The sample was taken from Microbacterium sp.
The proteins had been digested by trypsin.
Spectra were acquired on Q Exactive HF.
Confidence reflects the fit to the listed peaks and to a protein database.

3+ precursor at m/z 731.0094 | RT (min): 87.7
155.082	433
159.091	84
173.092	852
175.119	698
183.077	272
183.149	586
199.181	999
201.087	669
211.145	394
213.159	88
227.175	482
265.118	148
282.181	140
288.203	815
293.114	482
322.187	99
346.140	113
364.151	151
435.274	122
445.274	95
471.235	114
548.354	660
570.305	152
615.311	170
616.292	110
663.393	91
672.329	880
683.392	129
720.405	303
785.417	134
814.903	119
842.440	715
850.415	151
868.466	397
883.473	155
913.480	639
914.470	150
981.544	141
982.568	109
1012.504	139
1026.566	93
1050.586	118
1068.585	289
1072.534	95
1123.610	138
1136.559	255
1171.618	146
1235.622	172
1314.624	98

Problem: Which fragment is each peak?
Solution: 175.119 is y1 +R, 322.187 is y2 +F, 435.274 is y3 +L, 548.354 is y4 +L, 663.393 is y5 +D, 720.405 is y6 +G, 883.473 is y7 +Y, 1012.504 is y8 +E, 201.087 is b2 +EA, 364.151 is b3 +Y, 183.077 is b2-H2O, 346.140 is b3-H2O, 173.092 is a2, 159.091 is imm(W)

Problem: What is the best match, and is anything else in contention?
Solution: EAYEATGRWDEYGDLLFR
Confidence in the match: 99%
Probably mixed in: GLYHVLGGAISPIAGIGPDDLR (3+, m/z 731.07): 288.203 is y2, 471.235 is b4, 570.305 is b5, 615.311 is y5, 672.329 is y6, 683.392 is b6, 785.417 is y7, 842.440 is y8, 868.466 is b9, 913.480 is y9, 1026.566 is y10, 1068.585 is b11, 1123.610 is y11